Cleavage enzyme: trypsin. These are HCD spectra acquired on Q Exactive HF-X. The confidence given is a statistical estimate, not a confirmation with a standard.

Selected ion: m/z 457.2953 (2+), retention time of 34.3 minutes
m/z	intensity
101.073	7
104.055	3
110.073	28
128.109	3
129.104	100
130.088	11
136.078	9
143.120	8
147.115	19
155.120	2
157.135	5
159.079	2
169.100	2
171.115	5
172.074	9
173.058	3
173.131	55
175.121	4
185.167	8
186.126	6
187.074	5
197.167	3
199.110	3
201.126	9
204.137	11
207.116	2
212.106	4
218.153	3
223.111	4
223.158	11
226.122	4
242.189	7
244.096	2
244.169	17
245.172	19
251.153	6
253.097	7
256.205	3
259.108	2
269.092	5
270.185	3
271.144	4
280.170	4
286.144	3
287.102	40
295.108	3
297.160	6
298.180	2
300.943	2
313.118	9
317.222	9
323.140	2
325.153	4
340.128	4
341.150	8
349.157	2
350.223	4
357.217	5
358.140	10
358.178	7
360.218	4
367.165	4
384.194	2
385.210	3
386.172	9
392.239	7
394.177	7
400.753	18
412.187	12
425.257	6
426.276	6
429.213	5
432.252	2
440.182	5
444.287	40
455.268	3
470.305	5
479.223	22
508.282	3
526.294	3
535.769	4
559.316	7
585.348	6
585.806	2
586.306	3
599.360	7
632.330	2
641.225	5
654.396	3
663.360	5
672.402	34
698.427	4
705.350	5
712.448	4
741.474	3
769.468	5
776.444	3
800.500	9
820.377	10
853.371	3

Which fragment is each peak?
y1 (147.115) | y4 (444.287) | y5 (559.316) | y6 (672.402) | y7 (800.500) | y7^2 (400.753) | b2 (242.189) | b4 (470.305) | y1-H2O (129.104) | y1-NH3 (130.088) | y4-H2O (426.276) | y6-H2O (654.396) | y7-NH3^2 (392.239)

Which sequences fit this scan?
IKLDPTVK [99%]